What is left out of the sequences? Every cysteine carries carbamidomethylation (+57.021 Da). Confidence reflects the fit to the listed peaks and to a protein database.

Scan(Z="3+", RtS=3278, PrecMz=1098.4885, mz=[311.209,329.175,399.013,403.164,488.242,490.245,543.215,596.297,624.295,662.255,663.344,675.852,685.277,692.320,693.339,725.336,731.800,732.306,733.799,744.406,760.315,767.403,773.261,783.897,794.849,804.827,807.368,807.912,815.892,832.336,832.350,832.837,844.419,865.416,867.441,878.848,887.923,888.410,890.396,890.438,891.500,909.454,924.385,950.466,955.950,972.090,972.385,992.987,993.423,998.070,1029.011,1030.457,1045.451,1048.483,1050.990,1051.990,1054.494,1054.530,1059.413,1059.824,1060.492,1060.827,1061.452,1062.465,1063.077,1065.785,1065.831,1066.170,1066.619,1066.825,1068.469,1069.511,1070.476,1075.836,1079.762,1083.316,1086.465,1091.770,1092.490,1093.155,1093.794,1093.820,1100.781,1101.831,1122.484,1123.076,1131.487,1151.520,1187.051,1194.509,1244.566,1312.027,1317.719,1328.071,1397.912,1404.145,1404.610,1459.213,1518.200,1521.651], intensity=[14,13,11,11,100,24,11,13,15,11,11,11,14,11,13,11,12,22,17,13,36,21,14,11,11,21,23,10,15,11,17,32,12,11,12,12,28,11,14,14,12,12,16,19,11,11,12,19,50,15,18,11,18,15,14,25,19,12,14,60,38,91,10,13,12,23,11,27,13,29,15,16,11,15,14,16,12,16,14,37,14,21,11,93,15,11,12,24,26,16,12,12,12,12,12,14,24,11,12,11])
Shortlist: {"SQLQALHIGLDSSS(ph)IGSGPGDAEADDGFPESR": 0.60, "SQLQALHIGLDS(ph)SSIGSGPGDAEADDGFPESR": 0.10, "SQLQALHIGLDSS(ph)SIGSGPGDAEADDGFPESR": 0.10}
Localization is not certain.
Organism: Homo sapiens
Fragment assignments for the leading candidate: 488.242 [y4] | 807.368 [y7] | 993.423 [y9] | 1122.484 [y10] | 731.800 [y14^2+] | 760.315 [y15^2+] | 832.350 [y17^2+] | 972.385 [y19^2+] | 1059.413 [y21^2+] | 329.175 [b3] | 891.500 [b8] | 675.852 [b13^2+] | 815.892 [b15^2+] | 844.419 [b16^2+] | 887.923 [b17^2+] | 1050.990 [b21^2+] | 867.441 [b18-98^2+] | 955.950 [b19-18^2+] | 1065.831 [parent-98^3+] | 1092.490 [parent-18^3+] | 1066.170 [parent-98^3+ iso1]

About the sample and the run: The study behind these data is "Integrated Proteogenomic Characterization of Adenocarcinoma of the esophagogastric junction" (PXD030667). The sample was sourced from Homo sapiens. The digesting enzyme was trypsin. Instrument = autoflex.